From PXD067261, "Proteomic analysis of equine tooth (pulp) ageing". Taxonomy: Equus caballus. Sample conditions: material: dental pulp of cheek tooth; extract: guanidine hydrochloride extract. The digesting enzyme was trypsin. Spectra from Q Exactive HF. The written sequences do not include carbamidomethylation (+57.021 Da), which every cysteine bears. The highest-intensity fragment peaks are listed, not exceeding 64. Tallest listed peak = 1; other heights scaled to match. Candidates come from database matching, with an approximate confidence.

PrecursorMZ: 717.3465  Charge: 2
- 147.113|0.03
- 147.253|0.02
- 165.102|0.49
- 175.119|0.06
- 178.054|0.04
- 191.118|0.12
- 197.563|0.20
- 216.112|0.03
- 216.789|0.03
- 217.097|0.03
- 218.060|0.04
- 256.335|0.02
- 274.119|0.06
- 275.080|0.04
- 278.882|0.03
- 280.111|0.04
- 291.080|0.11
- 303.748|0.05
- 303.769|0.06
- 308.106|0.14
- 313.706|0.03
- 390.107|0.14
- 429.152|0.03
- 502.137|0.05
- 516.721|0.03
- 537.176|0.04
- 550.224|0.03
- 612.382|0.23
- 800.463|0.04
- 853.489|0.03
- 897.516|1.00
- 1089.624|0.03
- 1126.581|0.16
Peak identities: 175.119 -> y1; 612.382 -> y5; 800.463 -> y7; 897.516 -> y8; 1126.581 -> y11; 308.106 -> b2; 537.176 -> b5; 280.111 -> a2; 218.060 -> internal-CG; 275.080 -> internal-CGG; 390.107 -> internal-CGGD
Peptide call: FCGGDPSTPIQVR, 90%
Elemental formula: C61H96N18O20S | Calculated mass: 1432.6769 Da | Mass error: +1.1 ppm | Matched intensity: 55% | Bond coverage: 5 of 12 | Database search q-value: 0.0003 | Protein's organism: Equus caballus